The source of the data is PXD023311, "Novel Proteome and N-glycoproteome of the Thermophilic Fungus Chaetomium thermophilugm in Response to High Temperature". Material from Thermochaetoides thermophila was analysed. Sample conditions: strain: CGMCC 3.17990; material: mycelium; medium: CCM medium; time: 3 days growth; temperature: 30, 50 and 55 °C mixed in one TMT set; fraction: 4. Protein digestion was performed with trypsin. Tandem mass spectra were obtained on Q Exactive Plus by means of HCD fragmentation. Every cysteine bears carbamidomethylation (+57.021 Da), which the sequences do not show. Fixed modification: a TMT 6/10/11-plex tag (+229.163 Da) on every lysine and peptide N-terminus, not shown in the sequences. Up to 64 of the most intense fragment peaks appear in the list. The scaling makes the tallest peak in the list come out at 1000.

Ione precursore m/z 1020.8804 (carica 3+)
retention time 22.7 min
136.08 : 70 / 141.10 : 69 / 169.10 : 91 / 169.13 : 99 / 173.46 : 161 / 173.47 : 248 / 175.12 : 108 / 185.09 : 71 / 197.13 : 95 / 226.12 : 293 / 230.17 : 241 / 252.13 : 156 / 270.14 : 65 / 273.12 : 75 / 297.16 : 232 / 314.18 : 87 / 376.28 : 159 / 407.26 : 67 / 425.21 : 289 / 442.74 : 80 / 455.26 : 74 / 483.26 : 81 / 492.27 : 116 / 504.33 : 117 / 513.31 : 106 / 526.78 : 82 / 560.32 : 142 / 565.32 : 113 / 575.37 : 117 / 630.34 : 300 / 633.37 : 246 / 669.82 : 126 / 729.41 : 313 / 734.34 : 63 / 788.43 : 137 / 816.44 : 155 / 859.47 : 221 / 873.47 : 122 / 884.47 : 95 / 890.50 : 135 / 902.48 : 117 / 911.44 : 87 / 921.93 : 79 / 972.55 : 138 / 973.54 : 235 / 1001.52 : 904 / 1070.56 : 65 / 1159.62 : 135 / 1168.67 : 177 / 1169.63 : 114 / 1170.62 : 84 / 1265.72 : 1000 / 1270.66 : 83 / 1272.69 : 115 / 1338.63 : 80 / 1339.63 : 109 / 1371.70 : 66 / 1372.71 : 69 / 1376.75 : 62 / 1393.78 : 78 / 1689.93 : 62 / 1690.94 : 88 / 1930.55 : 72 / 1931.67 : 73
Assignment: NASQVSGQPATTPQAQPPVIASSTPLQR - confident, 99%
Formula: C128[13C]4H219N38[15N]O44; Precursor mass error: -0.3 ppm; Bond coverage: 15 of 27; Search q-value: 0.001; Species: Chaetomium thermophilum; Order not shown by the fragments: N1-Q4, P9-T11, P13-A15, P18-V19, S22-T24, P25-Q27
Peak assignments:
1265.72 → y(12)
1001.52 → b(8)
729.41 → b(5)
630.34 → b(4)
226.12 → QP internal
425.21 → PQAQ internal
633.37 → y(12)++
230.17 → cleaved tag
297.16 → QPA internal
859.47 → y(8)
1168.67 → y(11)
252.13 → PAT-H2O internal
816.44 → b(6)
972.55 → y(9)
788.43 → y(7)
873.47 → b(7)
175.12 → y(1)
513.31 → y(4)
169.13 → PV-CO internal
197.13 → PV internal
169.10 → PA internal
1690.94 → y(16) 13C
1270.66 → b(11)
1393.78 → y(13)
273.12 → SGQ internal
141.10 → PA-CO internal
1372.71 → b(12) 13C
407.26 → PPVI internal
1371.70 → b(12)
270.14 → PAT internal
1689.93 → y(16)
1376.75 → y(13)-NH3